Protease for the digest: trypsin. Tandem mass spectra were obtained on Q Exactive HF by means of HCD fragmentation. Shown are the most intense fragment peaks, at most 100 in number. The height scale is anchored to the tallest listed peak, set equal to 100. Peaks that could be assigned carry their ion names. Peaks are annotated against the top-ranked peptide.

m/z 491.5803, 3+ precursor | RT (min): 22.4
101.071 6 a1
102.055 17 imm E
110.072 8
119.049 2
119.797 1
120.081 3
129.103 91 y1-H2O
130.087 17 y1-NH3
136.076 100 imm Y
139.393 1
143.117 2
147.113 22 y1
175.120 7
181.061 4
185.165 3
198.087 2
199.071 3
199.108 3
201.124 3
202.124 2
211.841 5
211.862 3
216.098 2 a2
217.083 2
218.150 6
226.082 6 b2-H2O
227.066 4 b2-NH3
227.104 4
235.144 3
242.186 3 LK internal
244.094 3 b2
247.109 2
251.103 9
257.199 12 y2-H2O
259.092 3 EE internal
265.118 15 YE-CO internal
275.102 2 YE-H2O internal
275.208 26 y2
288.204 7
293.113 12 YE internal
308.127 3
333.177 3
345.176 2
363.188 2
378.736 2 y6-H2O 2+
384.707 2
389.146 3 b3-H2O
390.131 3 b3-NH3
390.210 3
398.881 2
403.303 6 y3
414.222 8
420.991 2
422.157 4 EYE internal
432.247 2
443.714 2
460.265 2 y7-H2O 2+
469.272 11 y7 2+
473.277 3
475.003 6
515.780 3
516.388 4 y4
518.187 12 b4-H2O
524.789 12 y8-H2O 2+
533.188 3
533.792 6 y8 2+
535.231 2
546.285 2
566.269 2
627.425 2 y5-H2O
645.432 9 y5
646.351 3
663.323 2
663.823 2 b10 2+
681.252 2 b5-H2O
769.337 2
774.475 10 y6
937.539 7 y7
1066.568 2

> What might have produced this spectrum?
QDYEYEELKKK (confidence 0.99)

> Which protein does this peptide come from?
Uncharacterized protein (CD630_14630, Q18BY4), residues 79 to 89.